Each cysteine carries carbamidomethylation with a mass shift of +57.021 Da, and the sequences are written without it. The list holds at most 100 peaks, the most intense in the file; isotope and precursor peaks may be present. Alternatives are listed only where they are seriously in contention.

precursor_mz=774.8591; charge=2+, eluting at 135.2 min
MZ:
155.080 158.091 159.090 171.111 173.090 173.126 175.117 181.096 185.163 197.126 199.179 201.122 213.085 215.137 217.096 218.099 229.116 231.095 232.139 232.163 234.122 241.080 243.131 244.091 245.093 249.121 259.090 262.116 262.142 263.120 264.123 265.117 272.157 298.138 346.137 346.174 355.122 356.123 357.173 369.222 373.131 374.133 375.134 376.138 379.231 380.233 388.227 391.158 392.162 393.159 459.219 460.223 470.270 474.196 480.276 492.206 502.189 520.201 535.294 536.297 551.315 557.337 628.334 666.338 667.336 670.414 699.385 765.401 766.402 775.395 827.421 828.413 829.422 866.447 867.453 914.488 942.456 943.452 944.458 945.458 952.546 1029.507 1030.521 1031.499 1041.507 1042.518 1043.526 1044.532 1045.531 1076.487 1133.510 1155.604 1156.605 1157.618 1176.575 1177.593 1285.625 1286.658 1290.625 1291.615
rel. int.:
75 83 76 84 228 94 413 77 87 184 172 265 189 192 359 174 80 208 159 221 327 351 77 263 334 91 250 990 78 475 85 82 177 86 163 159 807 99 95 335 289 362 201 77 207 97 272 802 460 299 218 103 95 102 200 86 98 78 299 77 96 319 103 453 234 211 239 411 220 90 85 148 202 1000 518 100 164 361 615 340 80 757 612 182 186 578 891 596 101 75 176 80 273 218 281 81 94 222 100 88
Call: EENFYTVMFGVGR (0.99)
Modified residues: none | Share of listed intensity explained: 36% | Bonds covered: 10 of 12 | Neutral mass: 1547.704 Da | Termini: one end was not made by the enzyme | Order not fixed by the main ion series: G10-V11
Fragment matches: y1 = 175.117, y2 = 232.139, y4 = 388.227, y5 = 535.294, y6 = 666.338, y7 = 765.401, y8 = 866.447, y9 = 1029.507, y10 = 1176.575, y11 = 1290.625, b2 = 259.090, b3 = 373.131, b4 = 520.201, y1-NH3 = 158.091, b2-H2O = 241.080, b3-H2O = 355.122, b4-H2O = 502.189, a2 = 231.095, a4 = 492.206, internal ENF = 391.158, b3-H2O isotope = 356.123, internal ENF isotope = 392.162, y5 isotope = 536.297, y6 isotope = 667.336, y7 isotope = 766.402, y8 isotope = 867.453

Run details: Protein digestion was performed with trypsin. Instrument = Q Exactive.